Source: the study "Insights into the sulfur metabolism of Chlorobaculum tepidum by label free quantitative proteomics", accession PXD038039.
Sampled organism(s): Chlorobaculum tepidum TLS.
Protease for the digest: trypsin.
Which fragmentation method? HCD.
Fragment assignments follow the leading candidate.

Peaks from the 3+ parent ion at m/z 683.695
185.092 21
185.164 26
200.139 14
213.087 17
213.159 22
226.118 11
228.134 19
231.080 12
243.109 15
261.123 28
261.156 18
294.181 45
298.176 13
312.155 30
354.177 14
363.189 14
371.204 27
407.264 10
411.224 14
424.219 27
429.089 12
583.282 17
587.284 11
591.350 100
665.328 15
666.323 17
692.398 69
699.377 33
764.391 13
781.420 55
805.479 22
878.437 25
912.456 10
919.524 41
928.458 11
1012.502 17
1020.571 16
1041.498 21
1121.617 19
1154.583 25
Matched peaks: 294.181 [y2]; 407.264 [y3]; 591.350 [y5]; 692.398 [y6]; 805.479 [y7]; 919.524 [y8]; 1020.571 [y9]; 1121.617 [y10]; 371.204 [b3]; 583.282 [b5]; 781.420 [b7]; 928.458 [b8]; 226.118 [b2-NH3]; 354.177 [b3-NH3]; 665.328 [b6-NH3]; 764.391 [b7-NH3]; 185.092 [PS internal]; 200.139 [NI-CO internal]; 213.087 [PD internal]; 228.134 [NI internal]; 243.109 [NQ internal]; 298.176 [PSI internal]; 312.155 [PDV internal]; 411.224 [PDVV internal]
Putative peptide: KNQPDVVM(ox)TTNITPSIFK (prob. 99%)
Formula: C90H149N23O29S
Explained intensity: 66%
Protein match: Magnesium-protoporphyrin IX monomethyl ester oxidative cyclase, 66 kDa subunit (bchE, H2VFK1)
Location: 62-79
Organism: Chlorobaculum tepidum
Stretches of unproven order: K1-Q3, P4-D5, P14-S15, F17-K18